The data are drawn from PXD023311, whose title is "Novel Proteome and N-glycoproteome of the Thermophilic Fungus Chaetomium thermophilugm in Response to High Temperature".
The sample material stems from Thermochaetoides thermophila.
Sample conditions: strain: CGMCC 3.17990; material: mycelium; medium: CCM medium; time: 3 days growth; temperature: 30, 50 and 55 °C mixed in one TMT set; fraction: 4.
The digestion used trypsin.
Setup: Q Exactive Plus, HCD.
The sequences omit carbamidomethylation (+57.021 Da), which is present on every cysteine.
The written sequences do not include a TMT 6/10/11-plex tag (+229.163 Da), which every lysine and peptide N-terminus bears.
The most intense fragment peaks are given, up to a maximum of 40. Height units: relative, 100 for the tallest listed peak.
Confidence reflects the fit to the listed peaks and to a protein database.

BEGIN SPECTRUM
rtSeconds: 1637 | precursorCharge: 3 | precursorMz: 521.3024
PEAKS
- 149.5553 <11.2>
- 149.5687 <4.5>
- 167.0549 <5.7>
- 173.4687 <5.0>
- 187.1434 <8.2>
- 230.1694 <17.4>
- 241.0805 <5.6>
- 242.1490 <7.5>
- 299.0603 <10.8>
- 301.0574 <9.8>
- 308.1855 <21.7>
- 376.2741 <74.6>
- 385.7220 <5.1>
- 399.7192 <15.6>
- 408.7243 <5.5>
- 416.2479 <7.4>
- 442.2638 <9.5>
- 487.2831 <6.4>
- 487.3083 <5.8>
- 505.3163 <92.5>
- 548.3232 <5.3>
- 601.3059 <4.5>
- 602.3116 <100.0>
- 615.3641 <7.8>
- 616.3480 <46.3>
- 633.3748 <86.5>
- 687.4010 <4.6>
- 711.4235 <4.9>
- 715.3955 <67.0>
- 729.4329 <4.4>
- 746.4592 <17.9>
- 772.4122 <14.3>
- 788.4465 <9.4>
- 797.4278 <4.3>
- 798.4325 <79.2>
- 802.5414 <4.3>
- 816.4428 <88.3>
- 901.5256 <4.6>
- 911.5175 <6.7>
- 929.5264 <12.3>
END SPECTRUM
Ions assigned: 376.2741: y1; 505.3163: y2; 633.3748: y3; 746.4592: y4; 416.2479: b1; 487.2831: b2; 602.3116: b3; 715.3955: b4; 816.4428: b5; 929.5264: b6; 487.3083: y2-H2O; 615.3641: y3-H2O; 616.3480: y3-NH3; 308.1855: y3-H2O^2; 729.4329: y4-NH3; 798.4325: b5-H2O; 911.5175: b6-H2O; 687.4010: a4; 788.4465: a5; 901.5256: a6; 242.1490: internal LQ; 230.1694: cleaved tag
Possible identities:
1. WADLTLQEK [99%]
Calculated monoisotopic mass: 1560.8917 Da
Precursor mass error: -4.1 ppm
Share of listed intensity explained: 85%
Protein match: Cytochrome c oxidase polypeptide V (CTHT_0001220, G0RZ05)
Location: 63-71
Organism: Chaetomium thermophilum
Neutral mass: 1560.885 Da
Peptide ends: one end was not made by the enzyme